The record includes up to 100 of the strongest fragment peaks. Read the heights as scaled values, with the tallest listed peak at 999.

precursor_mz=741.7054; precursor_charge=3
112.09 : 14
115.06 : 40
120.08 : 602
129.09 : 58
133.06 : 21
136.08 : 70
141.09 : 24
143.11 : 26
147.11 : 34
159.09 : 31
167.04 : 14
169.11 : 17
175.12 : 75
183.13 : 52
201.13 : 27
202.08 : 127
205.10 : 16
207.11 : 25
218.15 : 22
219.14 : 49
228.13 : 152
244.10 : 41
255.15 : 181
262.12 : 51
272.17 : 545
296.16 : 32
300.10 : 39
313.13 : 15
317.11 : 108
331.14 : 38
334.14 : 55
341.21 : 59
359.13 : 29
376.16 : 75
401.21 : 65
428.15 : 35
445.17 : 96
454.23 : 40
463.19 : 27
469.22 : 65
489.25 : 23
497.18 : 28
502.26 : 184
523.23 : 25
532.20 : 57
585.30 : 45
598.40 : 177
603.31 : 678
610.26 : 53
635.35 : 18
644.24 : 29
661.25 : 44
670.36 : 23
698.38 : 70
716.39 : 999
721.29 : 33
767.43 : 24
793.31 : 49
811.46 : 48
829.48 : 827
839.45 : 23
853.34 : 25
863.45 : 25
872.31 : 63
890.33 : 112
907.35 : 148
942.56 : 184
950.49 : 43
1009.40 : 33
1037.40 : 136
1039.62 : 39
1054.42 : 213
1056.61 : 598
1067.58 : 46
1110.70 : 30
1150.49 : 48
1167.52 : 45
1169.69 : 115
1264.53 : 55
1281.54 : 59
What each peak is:
716.39  y6
829.48  y7
603.31  y5
120.08  imm. F
1056.61  y9
272.17  y2
1054.42  b9
502.26  y4
942.56  y8
255.15  y2-NH3
228.13  IN internal
907.35  b8
1037.40  b9-NH3
202.08  b2
1169.69  y10
890.33  b8-NH3
317.11  b3
445.17  b4
175.12  y1
698.38  y6-H2O
1281.54  b11
532.20  b5
1264.53  b11-NH3
793.31  b7
811.46  y7-H2O
1150.49  b10-NH3
585.30  y5-H2O
1167.52  b10
661.25  b6-H2O
463.19  SFNN internal
523.23  FNNF internal
489.25  NNFI internal
112.09  imm. R-NH3
Putative IDs: {"SNDQSFNNFINILLTTEPR": 0.99}
Modified residues: none | Molecular formula: C97H151N27O33 | Intensity explained: 78% | Bond coverage: 15 of 18 | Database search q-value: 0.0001 | Precursor neutral mass: 2222.094 Da | Order taken from the database: S1-N2, F6-N7, T16-E17

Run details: Proteins were subjected to digestion with trypsin.